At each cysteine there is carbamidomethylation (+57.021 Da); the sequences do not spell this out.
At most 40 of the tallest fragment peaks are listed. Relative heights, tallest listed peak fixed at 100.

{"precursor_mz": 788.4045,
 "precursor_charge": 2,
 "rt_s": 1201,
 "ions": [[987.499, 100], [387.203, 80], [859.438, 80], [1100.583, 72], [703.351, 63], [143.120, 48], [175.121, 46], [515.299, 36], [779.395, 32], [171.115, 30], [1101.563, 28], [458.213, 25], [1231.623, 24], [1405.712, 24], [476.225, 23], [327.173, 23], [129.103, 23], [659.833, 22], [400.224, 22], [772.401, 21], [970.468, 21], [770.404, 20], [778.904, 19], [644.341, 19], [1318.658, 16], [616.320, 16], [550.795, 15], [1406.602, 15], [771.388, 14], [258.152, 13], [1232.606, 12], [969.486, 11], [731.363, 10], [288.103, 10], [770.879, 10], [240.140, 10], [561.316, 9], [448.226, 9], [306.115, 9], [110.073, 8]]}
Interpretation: GISSMIQSQEKPDR
Confidence: 0.99
Modified residues: none
Chemical formula: C64H110N20O24S
Monoisotopic mass: 1574.7723 Da
Error: +14.1 ppm
Protein match: Aspartate--tRNA ligase, cytoplasmic (DARS1, P14868)
Taxon: Homo sapiens
Measured neutral mass: 1574.794 Da
Termini: one end was not made by the enzyme
Order taken from the database: G1-I2, P12-D13
Labelled peaks:
ion	m/z
a2	143.120
b2	171.115
y1	175.121
b3-H2O	240.140
internal SSM-H2O	288.103
internal SSM	306.115
b4-H2O	327.173
y3	387.203
a5	448.226
b5-H2O	458.213
b5	476.225
y4	515.299
y9 2+	550.795
y10 2+	616.320
y5	644.341
y11 2+	659.833
y12 2+	703.351
y6	772.401
prec-H2O 2+	779.395
y7	859.438
y8-H2O	969.486
y8-NH3	970.468
y8	987.499
y9	1100.583
y10	1231.623
y11	1318.658

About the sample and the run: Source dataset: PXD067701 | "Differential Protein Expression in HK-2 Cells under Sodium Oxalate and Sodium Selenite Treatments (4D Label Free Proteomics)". The specimen is from Homo sapiens. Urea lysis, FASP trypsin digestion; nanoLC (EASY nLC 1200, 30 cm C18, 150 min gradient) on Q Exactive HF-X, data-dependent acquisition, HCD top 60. Sample conditions: strain: HK-2; material: cells. Proteins were subjected to digestion with trypsin. Ion dissociation was performed by HCD.